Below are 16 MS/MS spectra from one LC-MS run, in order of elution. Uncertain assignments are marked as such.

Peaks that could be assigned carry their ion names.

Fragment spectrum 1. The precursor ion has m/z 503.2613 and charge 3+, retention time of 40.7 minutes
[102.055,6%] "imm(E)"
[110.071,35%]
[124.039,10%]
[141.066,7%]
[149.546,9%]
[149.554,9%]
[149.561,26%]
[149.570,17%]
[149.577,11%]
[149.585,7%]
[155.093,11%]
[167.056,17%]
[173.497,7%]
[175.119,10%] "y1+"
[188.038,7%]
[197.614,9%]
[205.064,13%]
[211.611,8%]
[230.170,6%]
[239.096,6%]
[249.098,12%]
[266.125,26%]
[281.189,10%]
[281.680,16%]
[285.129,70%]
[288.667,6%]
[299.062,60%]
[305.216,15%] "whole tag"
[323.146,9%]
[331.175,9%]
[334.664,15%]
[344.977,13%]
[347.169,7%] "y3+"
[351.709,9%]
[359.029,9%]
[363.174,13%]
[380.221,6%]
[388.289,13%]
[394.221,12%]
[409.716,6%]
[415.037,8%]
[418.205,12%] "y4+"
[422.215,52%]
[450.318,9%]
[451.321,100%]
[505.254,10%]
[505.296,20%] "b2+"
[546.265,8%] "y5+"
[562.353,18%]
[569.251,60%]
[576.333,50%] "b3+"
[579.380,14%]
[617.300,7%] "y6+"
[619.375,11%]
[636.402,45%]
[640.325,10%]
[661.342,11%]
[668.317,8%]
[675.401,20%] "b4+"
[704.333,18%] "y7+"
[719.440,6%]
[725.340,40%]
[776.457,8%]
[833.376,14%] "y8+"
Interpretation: (+304.21)-AEAVESAQAGDR, 0.90
Chemical formula: C55[13C]7H103N17[15N]2O24
Calculated mass: 1506.7599 Da
Matched intensity: 17%
Backbone bonds with an ion: 9 of 11
From protein: DNA replication licensing factor MCM6 (Mcm6, P97311)
Residues the ladder does not order: A1-E2, G10-D11

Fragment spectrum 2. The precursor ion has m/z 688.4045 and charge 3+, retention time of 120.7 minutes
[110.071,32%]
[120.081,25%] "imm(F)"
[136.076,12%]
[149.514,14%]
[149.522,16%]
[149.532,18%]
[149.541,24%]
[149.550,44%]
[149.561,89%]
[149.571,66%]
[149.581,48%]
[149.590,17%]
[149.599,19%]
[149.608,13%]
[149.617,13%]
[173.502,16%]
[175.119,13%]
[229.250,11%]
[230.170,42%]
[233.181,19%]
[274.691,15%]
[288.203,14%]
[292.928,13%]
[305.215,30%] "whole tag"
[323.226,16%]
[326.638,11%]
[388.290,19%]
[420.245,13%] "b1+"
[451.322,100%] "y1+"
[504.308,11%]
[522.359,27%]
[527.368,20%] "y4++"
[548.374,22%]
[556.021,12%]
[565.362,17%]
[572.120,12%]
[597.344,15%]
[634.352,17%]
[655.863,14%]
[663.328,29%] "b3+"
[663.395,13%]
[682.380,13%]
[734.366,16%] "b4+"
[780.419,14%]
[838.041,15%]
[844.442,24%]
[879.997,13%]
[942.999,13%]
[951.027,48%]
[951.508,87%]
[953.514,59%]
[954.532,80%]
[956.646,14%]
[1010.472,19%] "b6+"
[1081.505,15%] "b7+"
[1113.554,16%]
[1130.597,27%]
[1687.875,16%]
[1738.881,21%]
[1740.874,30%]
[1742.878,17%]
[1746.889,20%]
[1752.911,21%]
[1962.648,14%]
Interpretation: (+304.21)-DQDAFEAVK(+304.21)K(+304.21), 0.90
Chemical formula: C74[13C]21H154N16[15N]6O27
Calculated mass: 2062.1880 Da
Matched intensity: 17%
Backbone bonds with an ion: 6 of 9
From protein: Structural maintenance of chromosomes protein 2 (Smc2, Q8CG48)
Residues the ladder does not order: Q2-D3, F5-E6, V8-K9

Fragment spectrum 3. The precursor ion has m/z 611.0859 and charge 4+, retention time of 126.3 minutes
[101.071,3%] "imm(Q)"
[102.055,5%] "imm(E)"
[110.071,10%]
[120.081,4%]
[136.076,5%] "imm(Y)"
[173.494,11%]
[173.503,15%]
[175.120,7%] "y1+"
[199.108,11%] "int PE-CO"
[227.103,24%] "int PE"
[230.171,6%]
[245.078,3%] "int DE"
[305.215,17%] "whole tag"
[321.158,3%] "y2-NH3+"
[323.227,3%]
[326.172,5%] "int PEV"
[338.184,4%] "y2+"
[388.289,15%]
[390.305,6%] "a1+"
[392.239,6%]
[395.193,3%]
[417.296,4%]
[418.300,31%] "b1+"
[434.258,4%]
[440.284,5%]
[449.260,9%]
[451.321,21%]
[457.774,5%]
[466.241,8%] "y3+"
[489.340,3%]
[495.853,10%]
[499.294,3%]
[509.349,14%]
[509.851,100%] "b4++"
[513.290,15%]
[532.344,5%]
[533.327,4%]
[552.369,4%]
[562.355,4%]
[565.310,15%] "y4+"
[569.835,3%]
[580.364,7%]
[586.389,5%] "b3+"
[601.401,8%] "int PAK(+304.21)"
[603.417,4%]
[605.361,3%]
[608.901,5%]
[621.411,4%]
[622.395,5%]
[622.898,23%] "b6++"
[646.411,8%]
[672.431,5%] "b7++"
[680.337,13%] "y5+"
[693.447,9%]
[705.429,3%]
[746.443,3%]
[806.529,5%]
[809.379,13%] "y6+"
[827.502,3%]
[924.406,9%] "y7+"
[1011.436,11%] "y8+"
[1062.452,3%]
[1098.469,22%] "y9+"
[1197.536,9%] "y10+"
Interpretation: (+304.21)-LPAK(+304.21)PEVSSDEDVQYR, 0.99
Chemical formula: C95[13C]14H175N23[15N]4O35
Calculated mass: 2440.3095 Da
Matched intensity: 60%
Backbone bonds with an ion: 13 of 15
From protein: Trifunctional enzyme subunit alpha, mitochondrial (Hadha, Q8BMS1)
Residues the ladder does not order: P2-A3, P5-E6

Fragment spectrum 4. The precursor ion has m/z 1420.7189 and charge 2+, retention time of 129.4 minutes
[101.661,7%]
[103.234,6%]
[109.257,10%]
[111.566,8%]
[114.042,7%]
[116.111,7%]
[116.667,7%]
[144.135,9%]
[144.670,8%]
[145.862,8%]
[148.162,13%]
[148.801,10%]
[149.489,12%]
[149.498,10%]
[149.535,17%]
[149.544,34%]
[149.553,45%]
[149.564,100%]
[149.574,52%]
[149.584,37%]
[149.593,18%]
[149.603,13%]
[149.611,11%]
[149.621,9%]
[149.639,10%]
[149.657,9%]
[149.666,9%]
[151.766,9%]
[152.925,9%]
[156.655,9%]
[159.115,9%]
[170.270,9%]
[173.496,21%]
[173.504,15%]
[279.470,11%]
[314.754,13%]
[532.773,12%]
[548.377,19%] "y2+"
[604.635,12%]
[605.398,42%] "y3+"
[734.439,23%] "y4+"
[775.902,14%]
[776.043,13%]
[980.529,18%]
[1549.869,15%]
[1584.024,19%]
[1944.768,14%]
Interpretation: (+304.21)-C(+57.02)C(+57.02)AADDK(+304.21)EAC(+57.02)FAVEGPK(+304.21), 0.60; alternatively something else, 0.40

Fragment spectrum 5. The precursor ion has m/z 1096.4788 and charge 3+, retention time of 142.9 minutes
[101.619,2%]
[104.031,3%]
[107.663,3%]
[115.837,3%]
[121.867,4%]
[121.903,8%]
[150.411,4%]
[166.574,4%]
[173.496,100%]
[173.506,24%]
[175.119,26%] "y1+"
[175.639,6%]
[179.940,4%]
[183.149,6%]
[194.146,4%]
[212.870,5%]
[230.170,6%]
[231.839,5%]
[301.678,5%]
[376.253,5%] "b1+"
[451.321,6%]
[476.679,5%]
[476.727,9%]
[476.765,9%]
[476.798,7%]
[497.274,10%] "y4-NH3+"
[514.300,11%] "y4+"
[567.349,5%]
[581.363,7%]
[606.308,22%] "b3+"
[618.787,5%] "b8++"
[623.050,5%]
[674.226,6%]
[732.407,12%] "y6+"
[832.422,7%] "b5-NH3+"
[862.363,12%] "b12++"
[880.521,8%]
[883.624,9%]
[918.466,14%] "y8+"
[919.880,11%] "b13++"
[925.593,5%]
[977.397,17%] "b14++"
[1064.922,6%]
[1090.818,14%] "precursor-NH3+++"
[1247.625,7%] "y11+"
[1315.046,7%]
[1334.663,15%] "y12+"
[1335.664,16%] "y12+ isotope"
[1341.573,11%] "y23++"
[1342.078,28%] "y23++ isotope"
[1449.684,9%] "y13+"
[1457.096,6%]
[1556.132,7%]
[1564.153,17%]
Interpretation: (+304.21)-ADDSREEEEENDDDSSLEGEAFPLER, 0.90
Chemical formula: C127[13C]7H204N34[15N]2O60
Calculated mass: 3286.4194 Da
Matched intensity: 44%
Backbone bonds with an ion: 11 of 25
From protein: Striatin-interacting protein 1 (Strip1, Q8C079)
Residues the ladder does not order: S4-E8, E9-D12, S16-E18, G19-E20, A21-F22, P23-E25

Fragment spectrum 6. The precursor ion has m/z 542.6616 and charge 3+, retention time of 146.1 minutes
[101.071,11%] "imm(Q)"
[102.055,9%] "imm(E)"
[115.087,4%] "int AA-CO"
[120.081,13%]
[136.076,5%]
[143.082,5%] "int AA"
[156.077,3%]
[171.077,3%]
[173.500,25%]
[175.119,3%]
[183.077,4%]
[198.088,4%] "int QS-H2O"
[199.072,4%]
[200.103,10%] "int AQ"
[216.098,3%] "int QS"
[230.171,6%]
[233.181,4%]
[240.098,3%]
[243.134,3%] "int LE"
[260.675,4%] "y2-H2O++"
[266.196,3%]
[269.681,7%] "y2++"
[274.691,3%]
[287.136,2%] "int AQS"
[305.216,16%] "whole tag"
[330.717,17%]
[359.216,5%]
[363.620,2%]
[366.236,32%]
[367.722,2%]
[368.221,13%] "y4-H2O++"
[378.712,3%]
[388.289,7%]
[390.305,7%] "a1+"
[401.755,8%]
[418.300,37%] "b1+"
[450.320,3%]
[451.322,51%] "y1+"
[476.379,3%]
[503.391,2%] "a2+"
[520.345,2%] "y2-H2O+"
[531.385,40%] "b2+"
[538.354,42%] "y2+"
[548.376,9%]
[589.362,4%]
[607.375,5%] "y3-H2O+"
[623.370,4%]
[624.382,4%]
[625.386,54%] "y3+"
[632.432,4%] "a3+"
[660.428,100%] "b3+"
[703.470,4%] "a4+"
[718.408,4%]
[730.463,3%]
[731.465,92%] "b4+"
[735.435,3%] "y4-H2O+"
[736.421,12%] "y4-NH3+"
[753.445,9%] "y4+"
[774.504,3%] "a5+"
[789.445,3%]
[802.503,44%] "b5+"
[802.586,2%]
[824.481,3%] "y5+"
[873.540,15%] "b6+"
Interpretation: (+304.21)-LLEAAAQSSK(+304.21), 0.99
Chemical formula: C59[13C]14H126N14[15N]4O22
Calculated mass: 1624.9645 Da
Matched intensity: 76%
Backbone bonds with an ion: 9 of 9
From protein: Plectin (Plec, Q9QXS1)
Residues the ladder does not order: none

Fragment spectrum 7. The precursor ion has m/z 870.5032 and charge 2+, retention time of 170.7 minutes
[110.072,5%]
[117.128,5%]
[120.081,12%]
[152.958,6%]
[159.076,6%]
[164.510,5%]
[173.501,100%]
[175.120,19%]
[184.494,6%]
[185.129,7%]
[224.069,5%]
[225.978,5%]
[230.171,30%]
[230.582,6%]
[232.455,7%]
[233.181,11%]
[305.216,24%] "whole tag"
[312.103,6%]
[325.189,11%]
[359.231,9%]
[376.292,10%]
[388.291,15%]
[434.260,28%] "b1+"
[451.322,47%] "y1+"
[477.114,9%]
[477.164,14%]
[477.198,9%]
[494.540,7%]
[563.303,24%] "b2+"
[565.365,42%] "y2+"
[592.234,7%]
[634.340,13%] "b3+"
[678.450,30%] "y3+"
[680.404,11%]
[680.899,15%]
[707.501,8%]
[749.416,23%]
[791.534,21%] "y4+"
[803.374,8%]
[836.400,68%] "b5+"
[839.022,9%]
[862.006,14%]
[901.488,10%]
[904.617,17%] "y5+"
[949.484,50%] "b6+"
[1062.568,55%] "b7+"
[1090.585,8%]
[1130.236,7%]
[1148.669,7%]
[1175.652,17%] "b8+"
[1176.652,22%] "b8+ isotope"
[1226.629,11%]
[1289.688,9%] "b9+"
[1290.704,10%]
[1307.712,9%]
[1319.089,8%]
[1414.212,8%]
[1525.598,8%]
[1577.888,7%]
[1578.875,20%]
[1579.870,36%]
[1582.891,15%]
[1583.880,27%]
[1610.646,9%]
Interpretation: (+304.21)-EEASDLLLNK(+304.21), 0.99
Chemical formula: C64[13C]14H132N14[15N]4O25
Calculated mass: 1738.9962 Da
Matched intensity: 43%
Backbone bonds with an ion: 8 of 9
From protein: Unconventional myosin-Ie (Myo1e, E9Q634)
Residues the ladder does not order: S4-D5

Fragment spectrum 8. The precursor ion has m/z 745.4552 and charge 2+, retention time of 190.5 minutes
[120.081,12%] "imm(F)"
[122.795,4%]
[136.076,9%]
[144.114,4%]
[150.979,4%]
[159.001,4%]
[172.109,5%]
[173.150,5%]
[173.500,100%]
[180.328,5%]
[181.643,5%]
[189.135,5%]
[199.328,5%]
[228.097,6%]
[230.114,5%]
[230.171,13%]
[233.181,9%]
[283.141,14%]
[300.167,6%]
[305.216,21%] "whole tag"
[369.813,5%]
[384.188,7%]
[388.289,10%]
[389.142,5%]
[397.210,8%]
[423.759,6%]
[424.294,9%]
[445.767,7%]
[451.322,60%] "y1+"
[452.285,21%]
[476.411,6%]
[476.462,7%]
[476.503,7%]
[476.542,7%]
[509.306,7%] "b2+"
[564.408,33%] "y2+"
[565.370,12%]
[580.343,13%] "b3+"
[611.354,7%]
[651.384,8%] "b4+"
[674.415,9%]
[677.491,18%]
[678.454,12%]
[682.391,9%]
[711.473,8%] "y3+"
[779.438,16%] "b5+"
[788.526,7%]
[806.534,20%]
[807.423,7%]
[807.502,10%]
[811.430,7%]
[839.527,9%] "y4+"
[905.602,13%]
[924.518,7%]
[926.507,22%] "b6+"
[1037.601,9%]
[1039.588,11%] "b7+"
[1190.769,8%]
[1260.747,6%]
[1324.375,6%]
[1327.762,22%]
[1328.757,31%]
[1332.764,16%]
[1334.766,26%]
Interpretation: (+304.21)-GFAAQFIK(+304.21), 0.98
Chemical formula: C59[13C]14H114N12[15N]4O16
Calculated mass: 1488.8950 Da
Matched intensity: 28%
Backbone bonds with an ion: 6 of 7
From protein: CCR4-NOT transcription complex subunit 1 (Cnot1, Q6ZQ08)
Residues the ladder does not order: G1-F2
Further peaks fit a co-eluting peptide: (+304.21)-FLLEAC(+57.02)K(+304.21) (2+, m/z 744.94): 565.37 b2+; 611.35 y2+; 678.45 b3+; 682.39 y3+; 811.43 y4+; 924.52 y5+; 1037.60 y6+

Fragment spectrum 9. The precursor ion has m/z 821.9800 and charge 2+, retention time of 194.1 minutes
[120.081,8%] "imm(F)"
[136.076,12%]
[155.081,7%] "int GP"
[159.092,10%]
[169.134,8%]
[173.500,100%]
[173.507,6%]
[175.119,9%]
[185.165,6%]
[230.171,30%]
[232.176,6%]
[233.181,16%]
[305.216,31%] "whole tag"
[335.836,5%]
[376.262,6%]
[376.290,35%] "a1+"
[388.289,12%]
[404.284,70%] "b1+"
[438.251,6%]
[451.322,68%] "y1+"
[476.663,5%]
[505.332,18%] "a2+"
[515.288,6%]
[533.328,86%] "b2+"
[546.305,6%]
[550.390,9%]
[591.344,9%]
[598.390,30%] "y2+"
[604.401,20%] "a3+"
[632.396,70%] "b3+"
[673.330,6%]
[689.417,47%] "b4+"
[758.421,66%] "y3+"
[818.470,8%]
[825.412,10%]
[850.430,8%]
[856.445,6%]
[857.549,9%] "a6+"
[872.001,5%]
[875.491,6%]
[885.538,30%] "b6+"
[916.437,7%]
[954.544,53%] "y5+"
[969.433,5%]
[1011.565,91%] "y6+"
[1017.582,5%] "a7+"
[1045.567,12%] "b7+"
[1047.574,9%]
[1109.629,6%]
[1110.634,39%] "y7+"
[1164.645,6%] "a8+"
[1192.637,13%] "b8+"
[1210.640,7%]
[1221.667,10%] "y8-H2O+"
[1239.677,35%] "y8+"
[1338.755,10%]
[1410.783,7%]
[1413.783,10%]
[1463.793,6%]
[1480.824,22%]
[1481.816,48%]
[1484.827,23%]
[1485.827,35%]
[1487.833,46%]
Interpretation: (+304.21)-VEVGPVC(+57.02)FK(+304.21), 0.99
Chemical formula: C63[13C]14H125N13[15N]4O19S
Calculated mass: 1641.9409 Da
Matched intensity: 61%
Backbone bonds with an ion: 7 of 8
From protein: Collagen alpha-2(I) chain (Col1a2, Q01149)
Residues the ladder does not order: P5-V6

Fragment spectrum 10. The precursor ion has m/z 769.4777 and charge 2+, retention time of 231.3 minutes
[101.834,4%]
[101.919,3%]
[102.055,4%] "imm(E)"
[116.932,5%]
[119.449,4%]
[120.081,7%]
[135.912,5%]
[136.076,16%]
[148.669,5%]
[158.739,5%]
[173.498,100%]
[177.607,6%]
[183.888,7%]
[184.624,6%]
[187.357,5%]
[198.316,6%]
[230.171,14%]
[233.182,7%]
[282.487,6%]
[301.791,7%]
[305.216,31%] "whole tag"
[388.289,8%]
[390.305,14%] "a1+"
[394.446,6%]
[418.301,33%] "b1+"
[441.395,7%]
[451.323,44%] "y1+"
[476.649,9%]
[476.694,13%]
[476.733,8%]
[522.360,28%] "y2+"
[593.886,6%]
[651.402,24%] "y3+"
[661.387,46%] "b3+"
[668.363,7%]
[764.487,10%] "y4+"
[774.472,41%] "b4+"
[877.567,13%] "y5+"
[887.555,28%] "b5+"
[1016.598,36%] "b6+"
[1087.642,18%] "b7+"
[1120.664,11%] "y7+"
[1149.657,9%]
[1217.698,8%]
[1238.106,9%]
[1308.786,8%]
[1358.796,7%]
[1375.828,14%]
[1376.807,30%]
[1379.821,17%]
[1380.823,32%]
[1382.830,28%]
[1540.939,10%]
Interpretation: (+304.21)-LQDLLEAK(+304.21), 0.99
Chemical formula: C57[13C]14H122N12[15N]4O20
Calculated mass: 1536.9372 Da
Matched intensity: 46%
Backbone bonds with an ion: 6 of 7
From protein: Protein CIP2A (Cip2a, Q8BWY9)
Residues the ladder does not order: Q2-D3

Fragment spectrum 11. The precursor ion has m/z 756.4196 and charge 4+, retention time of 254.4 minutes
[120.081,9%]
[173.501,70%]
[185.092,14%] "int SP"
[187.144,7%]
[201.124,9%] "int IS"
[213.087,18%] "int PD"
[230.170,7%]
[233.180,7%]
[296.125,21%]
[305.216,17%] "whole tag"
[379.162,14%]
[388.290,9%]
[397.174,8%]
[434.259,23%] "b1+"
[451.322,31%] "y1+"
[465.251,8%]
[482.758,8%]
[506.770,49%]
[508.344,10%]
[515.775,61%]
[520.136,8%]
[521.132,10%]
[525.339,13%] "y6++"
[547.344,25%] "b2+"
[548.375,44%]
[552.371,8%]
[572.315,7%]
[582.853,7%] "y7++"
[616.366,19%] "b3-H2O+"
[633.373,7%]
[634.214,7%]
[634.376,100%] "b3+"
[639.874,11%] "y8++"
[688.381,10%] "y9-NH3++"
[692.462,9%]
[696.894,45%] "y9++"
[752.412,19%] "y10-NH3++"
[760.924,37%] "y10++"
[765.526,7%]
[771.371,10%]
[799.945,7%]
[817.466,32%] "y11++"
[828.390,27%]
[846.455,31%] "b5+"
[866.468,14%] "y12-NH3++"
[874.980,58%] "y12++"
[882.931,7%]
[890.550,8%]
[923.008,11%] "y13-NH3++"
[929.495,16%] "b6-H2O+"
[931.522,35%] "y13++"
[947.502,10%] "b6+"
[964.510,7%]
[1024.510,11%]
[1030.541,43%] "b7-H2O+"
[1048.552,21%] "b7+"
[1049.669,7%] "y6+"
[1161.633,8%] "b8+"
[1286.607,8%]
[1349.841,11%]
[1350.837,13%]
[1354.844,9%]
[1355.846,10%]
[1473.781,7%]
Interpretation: (+304.21)-EISPDTTLLDLQNNDISELRK(+304.21), 0.99
Chemical formula: C118[13C]14H222N30[15N]4O45
Calculated mass: 3021.6479 Da
Matched intensity: 56%
Backbone bonds with an ion: 15 of 20
From protein: Biglycan (Bgn, P28653)
Residues the ladder does not order: P4-D5, I16-R20

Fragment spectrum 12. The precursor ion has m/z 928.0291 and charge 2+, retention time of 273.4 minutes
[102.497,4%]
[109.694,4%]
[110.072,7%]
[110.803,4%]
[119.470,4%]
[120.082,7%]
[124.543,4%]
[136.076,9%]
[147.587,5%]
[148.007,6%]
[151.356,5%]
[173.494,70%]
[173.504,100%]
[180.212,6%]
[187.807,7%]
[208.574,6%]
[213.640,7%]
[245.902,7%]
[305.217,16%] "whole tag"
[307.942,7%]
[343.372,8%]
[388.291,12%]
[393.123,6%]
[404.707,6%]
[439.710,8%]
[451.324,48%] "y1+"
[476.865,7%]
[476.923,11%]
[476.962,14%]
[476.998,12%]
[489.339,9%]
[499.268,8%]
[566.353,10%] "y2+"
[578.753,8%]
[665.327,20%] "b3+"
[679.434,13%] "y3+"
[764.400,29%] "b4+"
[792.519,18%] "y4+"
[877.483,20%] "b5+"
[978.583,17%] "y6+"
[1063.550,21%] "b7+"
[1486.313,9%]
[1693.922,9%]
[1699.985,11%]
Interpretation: (+304.21)-C(+57.02)EAVIADILDK(+304.21), 0.99
Chemical formula: C69[13C]14H141N15[15N]4O25S
Calculated mass: 1854.0418 Da
Matched intensity: 34%
Backbone bonds with an ion: 7 of 10
From protein: Peroxisomal multifunctional enzyme type 2 (Hsd17b4, P51660)
Residues the ladder does not order: C1-A3, A6-D7

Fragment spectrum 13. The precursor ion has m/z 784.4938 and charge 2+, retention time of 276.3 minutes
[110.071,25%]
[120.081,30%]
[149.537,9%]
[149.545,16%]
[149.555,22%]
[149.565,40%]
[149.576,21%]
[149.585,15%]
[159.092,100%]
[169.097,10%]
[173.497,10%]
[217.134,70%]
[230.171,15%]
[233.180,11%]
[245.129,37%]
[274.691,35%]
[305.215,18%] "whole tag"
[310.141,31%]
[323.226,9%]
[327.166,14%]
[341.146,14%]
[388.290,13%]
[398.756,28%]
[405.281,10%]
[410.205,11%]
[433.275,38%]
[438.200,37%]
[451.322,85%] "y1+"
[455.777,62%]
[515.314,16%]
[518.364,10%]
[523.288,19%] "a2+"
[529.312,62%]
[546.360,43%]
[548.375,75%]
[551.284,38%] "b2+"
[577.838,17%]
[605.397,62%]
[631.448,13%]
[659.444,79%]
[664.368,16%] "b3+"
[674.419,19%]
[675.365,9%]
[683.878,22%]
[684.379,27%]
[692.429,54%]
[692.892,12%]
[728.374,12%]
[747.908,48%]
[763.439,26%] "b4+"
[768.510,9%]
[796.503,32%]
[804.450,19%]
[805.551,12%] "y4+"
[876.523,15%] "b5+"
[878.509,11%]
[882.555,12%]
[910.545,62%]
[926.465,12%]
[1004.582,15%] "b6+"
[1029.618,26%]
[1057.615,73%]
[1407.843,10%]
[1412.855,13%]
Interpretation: (+304.21)-MDLVLQLK(+304.21), 0.90
Chemical formula: C59[13C]14H128N12[15N]4O18S
Calculated mass: 1566.9664 Da
Matched intensity: 13%
Backbone bonds with an ion: 6 of 7
Residues the ladder does not order: M1-D2
Further peaks fit a co-eluting peptide: (+304.21)-QLLHNFPPDQLTSSGAPFWSGPK(+304.21) (4+, m/z 783.93): 546.36 b2+; 548.38 y2+; 605.40 y3+; 659.44 b3+; 692.43 y4+; 796.50 b4+; 878.51 y5+; 910.55 b5+; 1057.62 b6+

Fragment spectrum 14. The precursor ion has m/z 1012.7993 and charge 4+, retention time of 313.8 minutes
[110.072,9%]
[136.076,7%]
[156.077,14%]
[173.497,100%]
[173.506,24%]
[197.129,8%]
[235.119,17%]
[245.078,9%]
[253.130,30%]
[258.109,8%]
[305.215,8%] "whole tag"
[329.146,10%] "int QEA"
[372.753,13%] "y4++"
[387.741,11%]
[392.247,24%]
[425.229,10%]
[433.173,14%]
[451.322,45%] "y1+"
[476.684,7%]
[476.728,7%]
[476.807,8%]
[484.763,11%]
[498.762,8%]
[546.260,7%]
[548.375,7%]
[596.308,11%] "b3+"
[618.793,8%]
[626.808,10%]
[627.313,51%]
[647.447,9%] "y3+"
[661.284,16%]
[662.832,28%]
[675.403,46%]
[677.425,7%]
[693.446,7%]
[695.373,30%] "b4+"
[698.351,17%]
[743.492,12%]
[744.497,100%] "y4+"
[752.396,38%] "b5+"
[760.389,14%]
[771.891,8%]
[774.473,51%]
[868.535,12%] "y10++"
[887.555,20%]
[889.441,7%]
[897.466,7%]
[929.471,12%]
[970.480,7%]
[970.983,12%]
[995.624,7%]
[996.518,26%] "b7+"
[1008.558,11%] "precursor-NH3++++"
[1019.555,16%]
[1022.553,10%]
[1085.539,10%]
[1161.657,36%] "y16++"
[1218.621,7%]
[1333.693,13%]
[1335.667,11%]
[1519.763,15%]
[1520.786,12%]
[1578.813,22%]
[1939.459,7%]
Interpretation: (+304.21)-GSM(+15.99)VGPFQEAAFALPVSGMDK(+304.21)PVFTDPPVK(+304.21), 0.90
Chemical formula: C167[13C]21H294N36[15N]6O51S2
Calculated mass: 4047.1671 Da
Matched intensity: 30%
Backbone bonds with an ion: 9 of 29
From protein: Peptidyl-prolyl cis-trans isomerase NIMA-interacting 4 (Pin4, Q9CWW6)
Residues the ladder does not order: G1-M3, P6-F7, Q8-L14, P15-D20, K21-D26, P28-V29

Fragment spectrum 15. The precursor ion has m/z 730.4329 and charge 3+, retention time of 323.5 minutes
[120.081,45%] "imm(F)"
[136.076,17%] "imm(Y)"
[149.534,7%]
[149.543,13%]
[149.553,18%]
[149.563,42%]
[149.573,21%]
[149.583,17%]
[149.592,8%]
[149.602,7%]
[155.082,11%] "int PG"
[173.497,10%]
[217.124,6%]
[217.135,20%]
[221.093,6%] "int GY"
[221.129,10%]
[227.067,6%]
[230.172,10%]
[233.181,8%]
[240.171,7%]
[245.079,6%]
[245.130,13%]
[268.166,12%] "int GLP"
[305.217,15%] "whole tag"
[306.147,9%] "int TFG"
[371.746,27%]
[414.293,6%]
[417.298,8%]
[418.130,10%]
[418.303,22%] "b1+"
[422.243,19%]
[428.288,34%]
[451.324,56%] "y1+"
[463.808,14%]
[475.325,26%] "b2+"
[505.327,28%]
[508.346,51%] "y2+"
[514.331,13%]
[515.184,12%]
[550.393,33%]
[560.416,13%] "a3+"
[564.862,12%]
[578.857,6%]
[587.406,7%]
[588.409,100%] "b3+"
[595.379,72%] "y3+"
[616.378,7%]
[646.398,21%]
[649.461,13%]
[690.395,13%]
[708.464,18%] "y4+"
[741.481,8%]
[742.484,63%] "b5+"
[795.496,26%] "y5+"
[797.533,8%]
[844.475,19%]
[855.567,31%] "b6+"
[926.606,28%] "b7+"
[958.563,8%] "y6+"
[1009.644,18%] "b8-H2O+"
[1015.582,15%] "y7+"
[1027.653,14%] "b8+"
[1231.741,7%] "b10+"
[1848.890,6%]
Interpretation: (+304.21)-LGLPGLATFGYSLSGK(+304.21), 0.99
Chemical formula: C90[13C]14H167N19[15N]4O27
Calculated mass: 2188.2753 Da
Matched intensity: 55%
Backbone bonds with an ion: 14 of 15
From protein: Integrin alpha-3 (Itga3, Q62470)
Residues the ladder does not order: P4-G5

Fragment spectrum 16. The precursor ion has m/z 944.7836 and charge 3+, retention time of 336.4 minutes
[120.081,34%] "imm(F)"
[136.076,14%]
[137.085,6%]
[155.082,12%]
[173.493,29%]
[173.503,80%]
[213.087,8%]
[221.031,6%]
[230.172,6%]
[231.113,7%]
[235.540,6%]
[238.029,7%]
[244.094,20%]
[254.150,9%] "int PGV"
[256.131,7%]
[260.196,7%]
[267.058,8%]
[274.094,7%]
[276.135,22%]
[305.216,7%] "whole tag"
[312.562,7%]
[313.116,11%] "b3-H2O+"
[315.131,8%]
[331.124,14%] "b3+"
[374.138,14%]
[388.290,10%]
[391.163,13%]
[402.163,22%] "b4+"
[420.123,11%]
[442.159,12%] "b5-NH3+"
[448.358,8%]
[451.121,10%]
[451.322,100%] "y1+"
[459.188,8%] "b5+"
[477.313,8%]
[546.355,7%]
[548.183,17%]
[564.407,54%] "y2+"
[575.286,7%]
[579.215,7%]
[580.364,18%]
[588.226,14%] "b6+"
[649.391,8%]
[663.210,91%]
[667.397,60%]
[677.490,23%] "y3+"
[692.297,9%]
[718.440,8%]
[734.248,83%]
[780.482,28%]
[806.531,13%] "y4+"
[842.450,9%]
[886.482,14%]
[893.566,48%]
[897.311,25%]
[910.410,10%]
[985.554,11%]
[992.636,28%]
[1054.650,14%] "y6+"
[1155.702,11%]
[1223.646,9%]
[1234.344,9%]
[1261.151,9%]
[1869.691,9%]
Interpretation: (+42.01)-SSNAGEWC(+57.02)LM(+15.99)ESDPGVFTELIK(+304.21), 0.90
Chemical formula: C117[13C]7H191N27[15N]2O42S2
Calculated mass: 2831.3318 Da
Matched intensity: 28%
Backbone bonds with an ion: 9 of 21
From protein: Ubiquitin carboxyl-terminal hydrolase isozyme L5 (Uchl5, Q9WUP7)
Residues the ladder does not order: S1-N3, W7-V16, F17-T18

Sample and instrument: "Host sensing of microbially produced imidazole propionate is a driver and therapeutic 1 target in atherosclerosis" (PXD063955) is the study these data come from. The origin of the sample is Mus musculus. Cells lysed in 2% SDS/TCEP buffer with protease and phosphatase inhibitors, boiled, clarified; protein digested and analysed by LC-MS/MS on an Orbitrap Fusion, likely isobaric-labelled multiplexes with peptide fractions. Enzymatic digestion was performed using trypsin. The instrument in this experiment was Orbitrap Fusion; ions were fragmented by HCD.